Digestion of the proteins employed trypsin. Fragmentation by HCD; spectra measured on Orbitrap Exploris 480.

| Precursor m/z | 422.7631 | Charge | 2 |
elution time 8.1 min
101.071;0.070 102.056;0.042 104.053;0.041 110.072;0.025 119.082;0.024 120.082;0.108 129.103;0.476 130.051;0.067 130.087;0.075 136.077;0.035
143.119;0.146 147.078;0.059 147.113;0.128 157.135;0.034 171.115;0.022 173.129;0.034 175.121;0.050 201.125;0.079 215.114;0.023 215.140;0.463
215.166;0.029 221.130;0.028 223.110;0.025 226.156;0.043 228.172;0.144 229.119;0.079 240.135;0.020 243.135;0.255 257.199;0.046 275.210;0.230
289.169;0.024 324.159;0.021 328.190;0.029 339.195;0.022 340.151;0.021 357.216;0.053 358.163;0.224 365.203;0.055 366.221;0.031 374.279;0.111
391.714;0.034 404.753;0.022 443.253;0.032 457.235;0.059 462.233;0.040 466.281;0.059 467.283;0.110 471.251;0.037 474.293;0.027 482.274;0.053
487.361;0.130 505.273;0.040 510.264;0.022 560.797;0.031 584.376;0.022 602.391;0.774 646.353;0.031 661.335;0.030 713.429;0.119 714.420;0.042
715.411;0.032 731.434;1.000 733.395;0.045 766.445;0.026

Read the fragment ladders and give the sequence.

The precursor m/z of 422.7631 at charge 2+ translates to a neutral mass of 843.512 Da.

We read the y series from the C-terminus, starting from water plus a proton (19.018):
y1 147.113: +128.095 = K
y2 275.210: +128.097 = K
y3 374.279: +99.069 = V
y4 487.361: +113.082 = L/I
y5 602.391: +115.030 = D
y6 731.434: +129.043 = E
MH+ - last y ion: 113.08 = L/I

b series, N-terminal end first, starting from the mass of a proton (1.007):
b2 243.135: +242.128 = a mass that would fit E + L/I, or K + N
b3 358.163: +115.028 = D
b4 471.251: +113.088 = L/I
From: last b ion; to: whole peptide (MH+ - H2O); difference: 355.26 = a gap, not read here

The matched sequence, IEDIVKK, has a theoretical mass of 843.507 Da. These steps cannot tell L from I.

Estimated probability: 99%
Fragment annotation: E immonium at 102.056; y1-18 at 129.103; y1-17 at 130.087; y1 at 147.113; internal-DI-28 at 201.125; a2 at 215.140; internal-VK at 228.172; internal-DI at 229.119; b2 at 243.135; y2-18 at 257.199; y2 at 275.210; internal-DIV at 328.190; b3-18 at 340.151; y6-18^2 at 357.216; b3 at 358.163; y6^2 at 366.221; y3 at 374.279; a4 at 443.253; internal-EDIV at 457.235; b4 at 471.251; y4 at 487.361; y5-18 at 584.376; y5 at 602.391; y6-18 at 713.429; y6 at 731.434